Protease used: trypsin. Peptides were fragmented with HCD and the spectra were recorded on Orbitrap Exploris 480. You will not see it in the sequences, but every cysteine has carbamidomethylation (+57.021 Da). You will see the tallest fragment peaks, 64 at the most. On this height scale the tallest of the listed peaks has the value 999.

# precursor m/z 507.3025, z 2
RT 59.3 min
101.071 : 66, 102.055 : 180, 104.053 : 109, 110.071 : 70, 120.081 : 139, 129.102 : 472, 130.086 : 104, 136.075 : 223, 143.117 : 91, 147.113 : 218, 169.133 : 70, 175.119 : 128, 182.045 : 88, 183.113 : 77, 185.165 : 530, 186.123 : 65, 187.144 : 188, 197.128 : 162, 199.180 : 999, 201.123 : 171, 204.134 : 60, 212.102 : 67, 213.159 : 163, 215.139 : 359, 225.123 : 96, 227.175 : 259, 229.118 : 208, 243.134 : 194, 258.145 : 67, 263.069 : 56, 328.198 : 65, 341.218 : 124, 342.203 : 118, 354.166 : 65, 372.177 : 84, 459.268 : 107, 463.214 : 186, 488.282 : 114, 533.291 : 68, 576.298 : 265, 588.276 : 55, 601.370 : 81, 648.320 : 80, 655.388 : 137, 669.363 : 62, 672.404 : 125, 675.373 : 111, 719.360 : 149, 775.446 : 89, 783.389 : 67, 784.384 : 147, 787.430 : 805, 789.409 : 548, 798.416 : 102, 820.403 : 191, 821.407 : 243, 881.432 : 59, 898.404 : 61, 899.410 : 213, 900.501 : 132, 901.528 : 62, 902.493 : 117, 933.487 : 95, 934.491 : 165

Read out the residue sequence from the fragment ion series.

From precursor m/z 507.3025 and charge 2+, the neutral mass comes to 1012.590 Da.

We read the y series from the C-terminus, starting from water plus a proton (19.018):
y1 147.113: +128.095 = K
y(n) 488.282: +341.169 = a gap of unknown composition
y(n) 601.370: +113.088 = L/I
y(n) 672.404: +71.034 = A
y(n) 787.430: +115.026 = D
Difference between MH+ and the last y ion: 226.17 = possibly L/I + L/I

b series read N-terminus first; origin at a proton (1.007):
b2 227.175: +226.168 = possibly L/I + L/I
b3 342.203: +115.028 = D

Sequence with mass gaps: <226.168>DAL<341.169>K. Mass does not tell L from I, so L stands for either.

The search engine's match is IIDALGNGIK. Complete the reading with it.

- II: calculated 226.168, observed 226.168
- GNGI: calculated 341.170, observed 341.169
Whole peptide: calculated 1012.592 Da, measured 1012.590.

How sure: 98%
Peak identities: 129.102 y1-H2O | 130.086 y1-NH3 | 147.113 y1 | 199.180 a2 | 227.175 b2 | 342.203 b3 | 488.282 y5 | 601.370 y6 | 672.404 y7 | 787.430 y8
Probably co-isolated: IVELELTADEKEK, charge 3, m/z 506.27; its peaks: 213.159 b2 | 533.291 y4 | 648.320 y5 | 719.360 y6 | 820.403 y7 | 933.487 y8